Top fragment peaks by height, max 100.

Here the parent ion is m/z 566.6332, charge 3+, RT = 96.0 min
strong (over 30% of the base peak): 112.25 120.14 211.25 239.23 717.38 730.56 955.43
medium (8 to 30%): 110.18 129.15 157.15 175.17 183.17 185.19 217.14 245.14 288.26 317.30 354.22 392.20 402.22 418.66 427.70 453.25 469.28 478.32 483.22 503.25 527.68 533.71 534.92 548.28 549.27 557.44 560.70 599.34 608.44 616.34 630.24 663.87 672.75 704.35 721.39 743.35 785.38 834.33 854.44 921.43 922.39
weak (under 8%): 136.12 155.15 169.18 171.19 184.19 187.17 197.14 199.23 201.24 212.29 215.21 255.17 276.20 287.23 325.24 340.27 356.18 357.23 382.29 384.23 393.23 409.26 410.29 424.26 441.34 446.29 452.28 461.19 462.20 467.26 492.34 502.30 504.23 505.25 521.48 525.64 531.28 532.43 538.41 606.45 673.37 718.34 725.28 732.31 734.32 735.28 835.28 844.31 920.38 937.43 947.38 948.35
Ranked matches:
- (+26)-VLDEFITHTLGEAAR, probability 85%
Precursor mass error: -0.4 ppm
Precursor neutral mass: 1696.878 Da
Order not fixed by the main ion series: V1-L2
Peaks accounted for:
110.18	Imm-H
120.14	Imm-F
157.15	y1-H2O
175.17	y1
211.25	a2
239.23	b2
317.30	y3
354.22	b3
427.70	y8^2
446.29	y4
469.28	y9-H2O^2
478.32	y9^2
483.22	b4
503.25	y5
504.23	y5 M+1
560.70	parent-H2O^3
599.34	y6-NH3 or y11-H2O^2
608.44	y11^2
616.34	y6
630.24	b5
663.87	y12-H2O^2
672.75	y12^2
717.38	y7
718.34	y7 M+1
721.39	y13-H2O^2
730.56	y13^2
743.35	b6
854.44	y8
955.43	y9

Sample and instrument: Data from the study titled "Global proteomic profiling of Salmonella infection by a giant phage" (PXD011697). The sample was taken from Salmonella phage SPN3US. Sample details: material: cells; medium: M9CA medium with glucose. Digestion: trypsin. Spectrometer: Orbitrap Fusion Lumos. Fragment tolerance: 0.5 m/z.